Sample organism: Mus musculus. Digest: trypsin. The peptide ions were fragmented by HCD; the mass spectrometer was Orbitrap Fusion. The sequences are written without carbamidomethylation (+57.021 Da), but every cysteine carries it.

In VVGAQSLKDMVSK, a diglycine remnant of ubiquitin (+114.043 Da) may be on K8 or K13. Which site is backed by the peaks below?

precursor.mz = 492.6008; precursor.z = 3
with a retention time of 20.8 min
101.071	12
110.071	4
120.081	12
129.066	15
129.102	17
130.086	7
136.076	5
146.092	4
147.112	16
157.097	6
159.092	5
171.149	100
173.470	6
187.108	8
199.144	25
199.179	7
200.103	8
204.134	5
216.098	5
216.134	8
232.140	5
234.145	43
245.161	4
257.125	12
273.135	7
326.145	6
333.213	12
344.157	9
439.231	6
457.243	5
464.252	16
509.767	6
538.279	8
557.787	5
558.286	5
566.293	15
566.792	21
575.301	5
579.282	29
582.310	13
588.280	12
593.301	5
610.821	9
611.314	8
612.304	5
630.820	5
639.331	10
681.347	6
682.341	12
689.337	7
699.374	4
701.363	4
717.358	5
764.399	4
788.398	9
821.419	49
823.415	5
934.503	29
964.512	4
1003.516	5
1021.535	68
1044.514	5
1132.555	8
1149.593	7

Looking at y2 at 234.145, y4 at 464.252 and y5 at 579.282, the match is with K8, not with K13. The position is K8, as in VVGAQSLK[GG]DMVSK.

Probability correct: 99%
Fragment assignments: {"101.071": "Q immonium", "129.066": "int(GA)", "129.102": "y1-H2O", "130.086": "y1-NH3", "147.112": "y1", "157.097": "int(VG)", "171.149": "a2", "187.108": "int(VS)", "199.144": "b2", "200.103": "int(AQ)", "216.098": "int(QS)", "216.134": "y2-H2O", "234.145": "y2", "257.125": "int(GAQ)", "333.213": "y3", "344.157": "int(GAQS)", "464.252": "y4", "558.286": "int(SLK[GG]D)", "566.293": "y9-H2O++", "566.792": "y9-NH3++", "575.301": "y9++", "579.282": "y5", "588.280": "int(K[GG]DMV)", "610.821": "y10++", "630.820": "y11-NH3++", "639.331": "y11++", "821.419": "y6", "934.503": "y7", "1003.516": "y8-H2O", "1021.535": "y8", "1149.593": "y9"}